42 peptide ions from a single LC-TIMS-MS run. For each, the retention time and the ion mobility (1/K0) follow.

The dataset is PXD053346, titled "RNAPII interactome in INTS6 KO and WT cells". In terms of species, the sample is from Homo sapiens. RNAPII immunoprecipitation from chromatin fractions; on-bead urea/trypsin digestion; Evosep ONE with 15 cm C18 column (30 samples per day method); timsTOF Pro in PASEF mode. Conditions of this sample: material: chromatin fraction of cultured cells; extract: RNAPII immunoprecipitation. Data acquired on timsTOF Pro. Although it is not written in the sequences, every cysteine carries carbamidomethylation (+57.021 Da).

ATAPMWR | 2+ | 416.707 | 16.8 min | 0.723
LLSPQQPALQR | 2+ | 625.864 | 18.3 min | 0.893
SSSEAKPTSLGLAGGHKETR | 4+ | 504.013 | 8.9 min | 0.802
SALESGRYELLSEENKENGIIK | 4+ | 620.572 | 23.7 min | 0.835
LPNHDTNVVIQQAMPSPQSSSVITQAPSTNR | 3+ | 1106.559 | 25.8 min | 1.058
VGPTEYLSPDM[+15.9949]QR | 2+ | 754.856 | 19.9 min | 0.969
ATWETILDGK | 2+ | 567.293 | 31.1 min | 0.859
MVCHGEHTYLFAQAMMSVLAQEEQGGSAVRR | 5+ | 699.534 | 37.2 min | 0.965
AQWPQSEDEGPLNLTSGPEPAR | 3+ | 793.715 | 28.9 min | 0.914
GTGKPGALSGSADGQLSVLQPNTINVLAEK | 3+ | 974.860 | 31.7 min | 1.035
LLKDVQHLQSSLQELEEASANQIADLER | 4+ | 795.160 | 41.9 min | 0.850
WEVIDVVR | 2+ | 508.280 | 30.9 min | 0.851
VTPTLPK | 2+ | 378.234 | 14.4 min | 0.722
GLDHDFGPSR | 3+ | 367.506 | 13.2 min | 0.710
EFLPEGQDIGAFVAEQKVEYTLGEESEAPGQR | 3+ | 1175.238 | 38.3 min | 1.152
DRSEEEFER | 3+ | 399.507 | 9.5 min | 0.684
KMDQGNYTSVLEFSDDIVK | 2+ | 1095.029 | 32.7 min | 1.206
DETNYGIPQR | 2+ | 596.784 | 16.1 min | 0.876
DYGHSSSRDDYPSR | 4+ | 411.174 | 7.6 min | 0.755
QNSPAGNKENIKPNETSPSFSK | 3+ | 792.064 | 11.6 min | 0.891
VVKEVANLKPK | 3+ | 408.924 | 10.2 min | 0.731
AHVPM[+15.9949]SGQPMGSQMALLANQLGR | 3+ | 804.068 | 30.3 min | 0.932
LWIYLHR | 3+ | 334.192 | 26.3 min | 0.682
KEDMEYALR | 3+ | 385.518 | 14.6 min | 0.724
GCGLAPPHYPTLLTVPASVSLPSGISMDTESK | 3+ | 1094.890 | 39.5 min | 1.118
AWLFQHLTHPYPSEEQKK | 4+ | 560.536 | 23.6 min | 0.828
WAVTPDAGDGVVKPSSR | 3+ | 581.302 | 19.9 min | 0.852
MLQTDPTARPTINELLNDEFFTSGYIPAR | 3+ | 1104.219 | 42.0 min | 1.048
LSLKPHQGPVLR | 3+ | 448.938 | 14.2 min | 0.833
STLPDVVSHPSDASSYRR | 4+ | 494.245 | 16.8 min | 0.801
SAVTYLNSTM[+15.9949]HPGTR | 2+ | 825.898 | 14.8 min | 1.047
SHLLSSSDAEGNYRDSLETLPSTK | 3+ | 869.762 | 21.5 min | 0.974
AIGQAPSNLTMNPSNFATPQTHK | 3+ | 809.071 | 24.8 min | 0.902
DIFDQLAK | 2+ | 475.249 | 30.1 min | 0.804
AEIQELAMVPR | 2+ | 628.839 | 27.7 min | 0.927
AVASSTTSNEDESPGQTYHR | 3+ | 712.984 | 9.2 min | 0.880
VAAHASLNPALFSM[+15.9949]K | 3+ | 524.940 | 22.0 min | 0.774
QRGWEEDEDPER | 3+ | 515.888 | 11.7 min | 0.774
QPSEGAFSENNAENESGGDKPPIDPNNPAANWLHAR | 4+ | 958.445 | 27.4 min | 1.095
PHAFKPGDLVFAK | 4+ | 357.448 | 21.7 min | 0.709
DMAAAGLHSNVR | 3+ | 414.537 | 12.7 min | 0.742
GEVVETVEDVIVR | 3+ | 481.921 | 32.1 min | 0.752